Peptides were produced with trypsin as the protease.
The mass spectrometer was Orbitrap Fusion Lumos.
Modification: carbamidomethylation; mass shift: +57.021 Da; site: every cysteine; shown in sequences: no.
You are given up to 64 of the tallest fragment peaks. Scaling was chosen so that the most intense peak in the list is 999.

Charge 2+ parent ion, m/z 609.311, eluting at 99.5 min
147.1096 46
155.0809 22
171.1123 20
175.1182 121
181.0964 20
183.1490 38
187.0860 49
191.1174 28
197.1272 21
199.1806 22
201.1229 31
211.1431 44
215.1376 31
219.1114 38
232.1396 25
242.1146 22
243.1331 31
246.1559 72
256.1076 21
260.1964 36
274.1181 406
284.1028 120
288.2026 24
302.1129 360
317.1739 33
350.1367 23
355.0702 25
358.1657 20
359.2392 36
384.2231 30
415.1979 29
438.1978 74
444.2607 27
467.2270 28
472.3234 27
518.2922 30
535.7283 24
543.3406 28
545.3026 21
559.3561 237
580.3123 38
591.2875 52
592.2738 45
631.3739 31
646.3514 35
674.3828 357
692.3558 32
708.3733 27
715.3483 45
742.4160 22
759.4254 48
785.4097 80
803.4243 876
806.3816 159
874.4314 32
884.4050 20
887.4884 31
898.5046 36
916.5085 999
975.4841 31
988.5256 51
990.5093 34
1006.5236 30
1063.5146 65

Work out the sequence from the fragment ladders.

The precursor appears at m/z 609.311 with charge 2+; its neutral mass is 1216.607 Da.

Reading from the C-terminal end, the y series starts at water plus a proton (19.018):
y1 175.1182: +156.1004 = R
y2 288.2026: +113.0844 = L/I
y3 359.2392: +71.0366 = A
y4 472.3234: +113.0842 = L/I
y5 559.3561: +87.0327 = S
y6 674.3828: +115.0267 = D
y7 803.4243: +129.0415 = E
y8 916.5085: +113.0842 = L/I
From: last y ion; to: whole peptide (MH+); difference: 301.11 = tentatively D + W, order unknown

b ions, from the N-terminus, starting at a proton (1.007):
b2 302.1129: +301.1056 = tentatively D + W, order unknown
b3 415.1979: +113.0850 = L/I

These steps get as far as <gap 301.1056>LEDSLALR, leaving the gaps open. I and L are not distinguished.

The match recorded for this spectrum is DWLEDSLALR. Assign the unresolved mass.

DW accounts for the 301.1056 gap (calc. 301.106).
Peptide mass: 1216.609 Da (calculated).

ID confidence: 99%
Peaks accounted for: 175.1182 -> y1, 201.1229 -> internal SL, 215.1376 -> internal LE-CO, 243.1331 -> internal LE, 274.1181 -> a2, 284.1028 -> b2-H2O, 288.2026 -> y2, 302.1129 -> b2, 359.2392 -> y3, 415.1979 -> b3, 472.3234 -> y4, 559.3561 -> y5, 674.3828 -> y6, 785.4097 -> y7-H2O, 803.4243 -> y7, 898.5046 -> y8-H2O, 916.5085 -> y8